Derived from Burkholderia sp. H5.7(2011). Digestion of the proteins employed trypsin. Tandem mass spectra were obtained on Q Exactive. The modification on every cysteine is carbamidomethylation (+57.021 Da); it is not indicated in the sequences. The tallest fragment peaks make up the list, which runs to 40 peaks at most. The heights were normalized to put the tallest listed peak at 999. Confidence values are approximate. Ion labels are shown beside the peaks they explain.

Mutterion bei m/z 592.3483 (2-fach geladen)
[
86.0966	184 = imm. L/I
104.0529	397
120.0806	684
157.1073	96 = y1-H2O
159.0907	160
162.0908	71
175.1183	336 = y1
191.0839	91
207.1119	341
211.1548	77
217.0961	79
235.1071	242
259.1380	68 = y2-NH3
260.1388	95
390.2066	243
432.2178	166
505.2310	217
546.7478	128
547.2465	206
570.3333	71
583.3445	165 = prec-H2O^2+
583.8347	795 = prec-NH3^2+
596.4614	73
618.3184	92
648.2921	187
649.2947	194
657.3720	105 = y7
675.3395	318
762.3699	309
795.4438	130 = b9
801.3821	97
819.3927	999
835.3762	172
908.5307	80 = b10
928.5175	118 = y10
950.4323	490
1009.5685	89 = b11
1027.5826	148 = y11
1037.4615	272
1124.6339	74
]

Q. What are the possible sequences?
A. RVSALGPGGLTR
How sure: confident, 99%
Another precursor seems to contribute: FSMGSGIDQSR (2+), giving 235.1071 [b2]; 390.2066 [y3]; 505.2310 [y4]; 618.3184 [y5]; 675.3395 [y6]; 762.3699 [y7]; 819.3927 [y8]; 950.4323 [y9]; 1037.4615 [y10]